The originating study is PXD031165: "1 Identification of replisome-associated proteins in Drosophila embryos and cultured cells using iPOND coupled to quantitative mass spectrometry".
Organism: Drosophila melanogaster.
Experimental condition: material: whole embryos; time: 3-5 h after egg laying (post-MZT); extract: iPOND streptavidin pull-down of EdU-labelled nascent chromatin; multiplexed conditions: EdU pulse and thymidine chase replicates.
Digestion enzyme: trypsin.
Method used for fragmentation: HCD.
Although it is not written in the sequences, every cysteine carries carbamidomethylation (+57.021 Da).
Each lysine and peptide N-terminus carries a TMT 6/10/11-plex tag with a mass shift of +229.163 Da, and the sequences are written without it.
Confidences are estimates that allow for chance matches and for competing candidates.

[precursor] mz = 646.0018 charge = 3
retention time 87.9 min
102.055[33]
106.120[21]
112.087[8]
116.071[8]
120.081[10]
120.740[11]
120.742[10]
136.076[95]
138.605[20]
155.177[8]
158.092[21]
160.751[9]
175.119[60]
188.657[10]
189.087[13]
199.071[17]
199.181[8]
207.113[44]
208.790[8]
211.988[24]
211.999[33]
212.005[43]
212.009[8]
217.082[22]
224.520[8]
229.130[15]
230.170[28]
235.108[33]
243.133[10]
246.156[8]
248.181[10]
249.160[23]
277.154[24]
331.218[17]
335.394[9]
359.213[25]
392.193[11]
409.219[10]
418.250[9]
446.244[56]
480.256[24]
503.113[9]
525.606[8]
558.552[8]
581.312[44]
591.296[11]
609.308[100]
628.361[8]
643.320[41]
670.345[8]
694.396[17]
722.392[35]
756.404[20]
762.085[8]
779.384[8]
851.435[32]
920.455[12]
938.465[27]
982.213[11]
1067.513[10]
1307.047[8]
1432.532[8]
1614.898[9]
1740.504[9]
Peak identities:
102.055 → immonium E
112.087 → immonium R-NH3
136.076 → immonium Y
158.092 → y1-NH3
175.119 → y1
189.087 → int(ES-CO)
199.071 → int(ES-H2O)
207.113 → int(YA-CO)
217.082 → int(ES)
229.130 → y2-NH3
230.170 → whole tag
235.108 → int(YA)
243.133 → int(IE)
246.156 → y2
249.160 → int(YI-CO)
277.154 → int(YI)
331.218 → a1
359.213 → b1
392.193 → y3-NH3
409.219 → y3
418.250 → a2
446.244 → b2
480.256 → y4
581.312 → a3
591.296 → b3-H2O
609.308 → b3
643.320 → y5
694.396 → a4
722.392 → b4
756.404 → y6
851.435 → b5
920.455 → b6-H2O
938.465 → b6
1067.513 → b7
Proposed sequence: ESYIESELIYAYAR
Certainty: secure, 99%
PTMs: only the fixed ones
Elemental formula: C86[13C]4H135N18[15N]O28
Bonds covered: 13 of 13
From protein: Clathrin heavy chain (Chc, P29742)
Taxon: Drosophila melanogaster
Neutral mass: 1934.984 Da
Order not fixed by the main ion series: none